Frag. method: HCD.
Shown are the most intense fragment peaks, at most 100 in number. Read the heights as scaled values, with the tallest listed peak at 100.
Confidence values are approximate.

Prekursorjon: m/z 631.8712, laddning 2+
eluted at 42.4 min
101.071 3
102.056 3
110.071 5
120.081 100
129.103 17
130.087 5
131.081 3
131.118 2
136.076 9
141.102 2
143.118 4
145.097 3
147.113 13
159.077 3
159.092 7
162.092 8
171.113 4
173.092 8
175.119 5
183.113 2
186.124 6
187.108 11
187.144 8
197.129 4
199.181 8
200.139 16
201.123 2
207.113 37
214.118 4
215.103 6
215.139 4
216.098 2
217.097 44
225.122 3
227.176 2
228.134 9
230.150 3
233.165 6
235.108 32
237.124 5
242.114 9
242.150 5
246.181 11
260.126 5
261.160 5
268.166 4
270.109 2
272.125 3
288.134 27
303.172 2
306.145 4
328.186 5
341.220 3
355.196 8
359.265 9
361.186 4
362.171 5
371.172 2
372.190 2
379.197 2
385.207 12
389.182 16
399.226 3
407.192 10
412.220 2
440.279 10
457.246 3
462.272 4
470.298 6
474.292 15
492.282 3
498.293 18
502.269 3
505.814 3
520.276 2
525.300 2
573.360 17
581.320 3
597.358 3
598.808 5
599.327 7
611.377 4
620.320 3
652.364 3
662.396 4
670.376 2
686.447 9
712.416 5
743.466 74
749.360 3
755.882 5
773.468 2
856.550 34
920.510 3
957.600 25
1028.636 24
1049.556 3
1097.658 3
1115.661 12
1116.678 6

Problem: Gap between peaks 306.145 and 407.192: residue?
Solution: The match is threonine (T): gap 101.047, residue mass 101.048.

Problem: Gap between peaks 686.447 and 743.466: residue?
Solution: For a gap of 57.019, the match is glycine (G), with residue mass 57.021.

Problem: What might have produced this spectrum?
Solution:
- FSATLGLVDIVK	confident, 99%

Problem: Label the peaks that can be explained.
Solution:
m/z 120.081: immonium F
m/z 129.103: y(1)-18
m/z 130.087: y(1)-17
m/z 131.081: internal SA-28
m/z 143.118: internal LG-28
m/z 145.097: internal AT-28
m/z 147.113: y(1)
m/z 159.077: internal SA
m/z 171.113: internal LG
m/z 173.092: internal AT
m/z 187.108: internal VD-28
m/z 187.144: internal TL-28
m/z 197.129: internal TL-18
m/z 207.113: a(2)
m/z 215.103: internal VD
m/z 215.139: internal TL
m/z 217.097: b(2)-18
m/z 235.108: b(2)
m/z 242.114: internal SAT-18
m/z 246.181: y(2)
m/z 260.126: internal SAT
m/z 288.134: b(3)-18
m/z 306.145: b(3)
m/z 328.186: internal LVD
m/z 359.265: y(3)
m/z 379.197: a(4)
m/z 385.207: internal GLVD
m/z 389.182: b(4)-18
m/z 407.192: b(4)
m/z 470.298: y(9)-18^2
m/z 474.292: y(4)
m/z 492.282: a(5)
m/z 502.269: b(5)-18
m/z 505.814: y(10)-18^2
m/z 520.276: b(5)
m/z 573.360: y(5)
m/z 686.447: y(6)
m/z 743.466: y(7)
m/z 856.550: y(8)
m/z 957.600: y(9)
m/z 1028.636: y(10)
m/z 1097.658: y(11)-18
m/z 1115.661: y(11)

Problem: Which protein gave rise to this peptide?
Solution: Poly [ADP-ribose] polymerase 1 (PARP1, P09874), residues 553 to 564.

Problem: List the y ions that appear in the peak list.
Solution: y1, y2, y3, y4, y5, y6, y7, y8, y9, y10 and y11.